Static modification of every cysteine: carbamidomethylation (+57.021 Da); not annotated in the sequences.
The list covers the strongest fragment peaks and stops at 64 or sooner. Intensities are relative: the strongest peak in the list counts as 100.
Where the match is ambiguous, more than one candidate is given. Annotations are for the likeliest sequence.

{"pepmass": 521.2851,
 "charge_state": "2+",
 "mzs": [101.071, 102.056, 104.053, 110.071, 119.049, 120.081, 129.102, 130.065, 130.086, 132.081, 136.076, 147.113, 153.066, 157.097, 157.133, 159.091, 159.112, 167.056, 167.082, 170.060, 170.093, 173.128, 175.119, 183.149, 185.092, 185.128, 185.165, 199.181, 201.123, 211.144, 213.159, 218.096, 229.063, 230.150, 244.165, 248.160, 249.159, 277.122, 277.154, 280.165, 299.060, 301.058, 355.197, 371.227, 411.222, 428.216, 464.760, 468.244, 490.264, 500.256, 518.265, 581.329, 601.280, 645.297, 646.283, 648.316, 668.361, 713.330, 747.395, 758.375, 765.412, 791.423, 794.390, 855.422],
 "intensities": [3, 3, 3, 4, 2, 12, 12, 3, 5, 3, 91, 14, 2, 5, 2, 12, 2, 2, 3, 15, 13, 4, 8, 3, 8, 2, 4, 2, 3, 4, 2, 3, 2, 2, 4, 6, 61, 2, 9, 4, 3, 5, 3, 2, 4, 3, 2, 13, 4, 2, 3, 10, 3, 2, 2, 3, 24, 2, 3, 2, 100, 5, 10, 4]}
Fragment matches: 765.41 y7 | 136.08 imm Y | 249.16 a2 | 668.36 y6 | 147.11 y1 | 468.24 y4 | 129.10 y1-H2O | 581.33 y5 | 277.15 b2 | 185.09 int(PS) | 248.16 y2 | 130.09 y1-NH3 | 157.10 int(PS-CO) | 411.22 y3 | 173.13 int(SL-CO) | 211.14 int(LP) | 355.20 int(PSLG) | 183.15 int(LP-CO) | 201.12 int(SL) | 167.08 int(PS-H2O) | 747.40 y7-H2O | 230.15 y2-H2O
Possible peptides:
  YLPSLGYTK, 99%
PTMs: none | Formula: C50H76N10O14 | Monoisotopic mass: 1040.5542 Da | Precursor mass error: +1.3 ppm | Backbone bonds with an ion: 7 of 8 | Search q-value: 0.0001 | Species: Danio rerio | Stretches of unproven order: Y1-L2

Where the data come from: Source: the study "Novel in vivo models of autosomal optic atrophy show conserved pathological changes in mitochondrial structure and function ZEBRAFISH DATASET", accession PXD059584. Sample: Danio rerio. Protease for the digest: trypsin. Acquired on Q Exactive. Multiply charged fragments may be listed at their singly charged m/z, since the data were charge-deconvoluted.